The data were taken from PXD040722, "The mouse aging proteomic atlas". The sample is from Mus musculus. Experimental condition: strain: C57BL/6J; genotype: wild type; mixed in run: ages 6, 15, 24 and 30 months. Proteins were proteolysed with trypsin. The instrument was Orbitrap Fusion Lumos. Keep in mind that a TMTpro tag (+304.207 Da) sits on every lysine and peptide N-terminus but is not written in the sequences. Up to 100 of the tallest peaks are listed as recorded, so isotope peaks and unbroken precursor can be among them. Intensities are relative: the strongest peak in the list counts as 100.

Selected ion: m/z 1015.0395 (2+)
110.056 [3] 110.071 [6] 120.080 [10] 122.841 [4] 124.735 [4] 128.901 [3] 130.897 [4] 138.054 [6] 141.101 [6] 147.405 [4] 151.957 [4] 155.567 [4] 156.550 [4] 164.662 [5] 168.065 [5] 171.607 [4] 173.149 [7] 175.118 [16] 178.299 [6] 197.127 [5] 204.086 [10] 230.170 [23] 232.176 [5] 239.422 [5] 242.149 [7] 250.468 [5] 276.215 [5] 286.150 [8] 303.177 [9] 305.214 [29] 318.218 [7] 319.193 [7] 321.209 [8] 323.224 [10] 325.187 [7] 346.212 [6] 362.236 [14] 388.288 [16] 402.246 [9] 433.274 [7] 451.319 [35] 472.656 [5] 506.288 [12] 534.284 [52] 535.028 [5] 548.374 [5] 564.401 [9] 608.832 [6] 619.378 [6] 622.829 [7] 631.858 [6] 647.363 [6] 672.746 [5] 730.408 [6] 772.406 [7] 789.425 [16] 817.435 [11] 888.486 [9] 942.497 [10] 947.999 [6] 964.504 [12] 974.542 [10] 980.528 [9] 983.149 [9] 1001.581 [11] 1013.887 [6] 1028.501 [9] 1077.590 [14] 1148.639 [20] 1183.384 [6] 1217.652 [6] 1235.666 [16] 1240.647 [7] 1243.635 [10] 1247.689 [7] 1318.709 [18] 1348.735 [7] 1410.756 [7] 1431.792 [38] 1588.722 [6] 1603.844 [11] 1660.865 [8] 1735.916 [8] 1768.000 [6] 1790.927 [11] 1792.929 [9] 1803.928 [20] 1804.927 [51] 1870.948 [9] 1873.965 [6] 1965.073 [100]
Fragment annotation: {"120.080": "immonium F", "175.118": "y(1)", "286.150": "y(2)-NH3", "303.177": "y(2)", "305.214": "whole tag", "362.236": "b(1)", "402.246": "y(3)", "506.288": "a(3)", "534.284": "b(3)", "647.363": "b(4)", "730.408": "b(5)-CH4SO", "789.425": "y(7)", "817.435": "b(6)-CH4SO", "888.486": "y(8)", "964.504": "b(7)-CH4SO", "1001.581": "y(9)", "1028.501": "b(7)", "1077.590": "b(8)-CH4SO", "1148.639": "y(10)", "1217.652": "y(11)-H2O", "1235.666": "y(11)", "1240.647": "b(9)", "1247.689": "b(10)-CH4SO", "1318.709": "y(12)-CH4SO", "1431.792": "y(13)-CH4SO", "1603.844": "y(15)-CH4SO"}
Proposed sequence: GGDLM(ox)SFLVASQTVQR
Probability: 0.99
Calculated monoisotopic mass: 2028.0635 Da
Intensity explained: 37%
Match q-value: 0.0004
Source protein: Mitochondrial potassium channel ATP-binding subunit (Abcb8, Q9CXJ4)
Location: 390-405
Protein's organism: Mus musculus
Order taken from the database: G2-D3, A10-T13